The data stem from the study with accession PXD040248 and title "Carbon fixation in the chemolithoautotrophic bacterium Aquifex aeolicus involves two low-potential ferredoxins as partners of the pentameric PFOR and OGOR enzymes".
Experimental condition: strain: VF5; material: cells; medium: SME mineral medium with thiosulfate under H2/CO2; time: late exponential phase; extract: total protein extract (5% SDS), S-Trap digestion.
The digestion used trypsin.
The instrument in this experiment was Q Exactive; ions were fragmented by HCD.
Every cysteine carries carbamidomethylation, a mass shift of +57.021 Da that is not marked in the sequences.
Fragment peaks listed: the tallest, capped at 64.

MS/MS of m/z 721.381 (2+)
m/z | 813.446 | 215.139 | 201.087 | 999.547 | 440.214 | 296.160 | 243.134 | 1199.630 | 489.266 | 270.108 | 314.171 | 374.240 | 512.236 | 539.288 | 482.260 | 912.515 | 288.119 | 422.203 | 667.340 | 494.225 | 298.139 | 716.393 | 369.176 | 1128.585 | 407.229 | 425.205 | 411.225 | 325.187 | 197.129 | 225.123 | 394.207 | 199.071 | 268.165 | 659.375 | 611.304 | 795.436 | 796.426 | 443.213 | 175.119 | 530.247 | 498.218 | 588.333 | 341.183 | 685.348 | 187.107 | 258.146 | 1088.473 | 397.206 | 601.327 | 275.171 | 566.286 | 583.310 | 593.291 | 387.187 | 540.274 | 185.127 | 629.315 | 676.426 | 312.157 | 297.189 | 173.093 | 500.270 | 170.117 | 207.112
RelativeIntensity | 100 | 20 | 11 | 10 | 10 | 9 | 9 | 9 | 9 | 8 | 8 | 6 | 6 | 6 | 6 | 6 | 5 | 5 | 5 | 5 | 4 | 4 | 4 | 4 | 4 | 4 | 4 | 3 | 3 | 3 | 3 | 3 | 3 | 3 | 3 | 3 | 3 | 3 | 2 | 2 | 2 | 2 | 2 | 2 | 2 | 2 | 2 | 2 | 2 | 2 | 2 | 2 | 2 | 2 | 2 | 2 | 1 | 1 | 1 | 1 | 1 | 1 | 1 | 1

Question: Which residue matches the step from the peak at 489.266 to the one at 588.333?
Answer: The step is 99.067; valine (V) has residue mass 99.068 and matches it.

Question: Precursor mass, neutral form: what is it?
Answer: First m/z − 1.00728, then × 2: 1440.747 Da.

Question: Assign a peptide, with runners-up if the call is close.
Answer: EIAESVPGAVDVQK 0.99

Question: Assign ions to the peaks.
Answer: int. AE-CO (173.093); int. IA (185.127); int. SV (187.107); int. VP (197.129); int. AE (201.087); a2 (215.139); b2-H2O (225.123); b2 (243.134); y2-NH3 (258.146); int. AES-H2O (270.108); y2 (275.171); int. AES (288.119); b3-H2O (296.160); b3 (314.171); int. VPGA (325.187); int. SVPG (341.183); y3 (374.240); int. AESV (387.187); y8^2 (407.229); b4-H2O (425.205); int. PGAVD (440.214); b4 (443.213); y4 (489.266); b5-H2O (512.236); b5 (530.247); y5 (588.333); b6-H2O (611.304); b6 (629.315); y6 (659.375); y7 (716.393); y8-H2O (795.436); y8-NH3 (796.426); y8 (813.446); y9 (912.515); y10 (999.547); y11 (1128.585); y12 (1199.630)